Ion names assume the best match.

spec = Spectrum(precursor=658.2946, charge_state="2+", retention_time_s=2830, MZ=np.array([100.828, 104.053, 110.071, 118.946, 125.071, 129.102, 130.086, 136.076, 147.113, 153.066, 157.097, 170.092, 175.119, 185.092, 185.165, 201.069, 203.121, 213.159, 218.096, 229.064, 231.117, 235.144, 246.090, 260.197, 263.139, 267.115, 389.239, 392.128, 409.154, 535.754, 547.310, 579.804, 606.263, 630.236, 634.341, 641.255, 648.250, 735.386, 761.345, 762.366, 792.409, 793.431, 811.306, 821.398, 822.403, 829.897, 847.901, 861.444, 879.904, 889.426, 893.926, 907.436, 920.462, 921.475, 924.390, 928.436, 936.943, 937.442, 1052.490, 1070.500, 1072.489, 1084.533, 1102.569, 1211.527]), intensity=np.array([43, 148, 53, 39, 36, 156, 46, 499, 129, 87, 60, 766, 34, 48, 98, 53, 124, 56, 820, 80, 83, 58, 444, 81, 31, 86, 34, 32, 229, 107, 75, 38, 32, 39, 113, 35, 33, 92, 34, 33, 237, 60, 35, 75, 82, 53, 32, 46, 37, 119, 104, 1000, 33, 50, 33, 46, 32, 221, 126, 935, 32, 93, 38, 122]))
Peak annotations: 147.11 is y1 +K | 260.20 is y2 +L | 389.24 is y3 +E | 547.31 is y5 +GT | 634.34 is y6 +S | 735.39 is y7 +T | 792.41 is y8 +G | 907.44 is y9 +N(deam) | 1070.50 is y10 +Y | 535.75 is y10²⁺ | 246.09 is b2 +NM | 409.15 is b3 +Y | 129.10 is y1-H2O | 130.09 is y1-NH3 | 889.43 is y9-H2O | 1052.49 is y10-H2O | 229.06 is b2-NH3 | 392.13 is b3-NH3 | 218.10 is a2 | 104.05 is imm(M) | 136.08 is imm(Y)
Proposed sequence: NMYN(deam)GTSGTELK
How sure: 99%
Mods: deamidation on N4; Calculated monoisotopic mass: 1314.5762 Da; Precursor mass error: -1.2 ppm; Explained intensity: 63%; Residues whose order the peaks leave open: N1-M2, G8-T9

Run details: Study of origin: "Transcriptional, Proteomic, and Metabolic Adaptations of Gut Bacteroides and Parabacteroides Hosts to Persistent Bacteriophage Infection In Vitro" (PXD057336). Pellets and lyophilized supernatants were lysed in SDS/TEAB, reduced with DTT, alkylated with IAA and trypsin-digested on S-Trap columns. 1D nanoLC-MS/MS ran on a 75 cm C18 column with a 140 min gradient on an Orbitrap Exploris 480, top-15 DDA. Protease: trypsin. Tandem mass spectra were obtained on Orbitrap Exploris 480 by means of HCD fragmentation.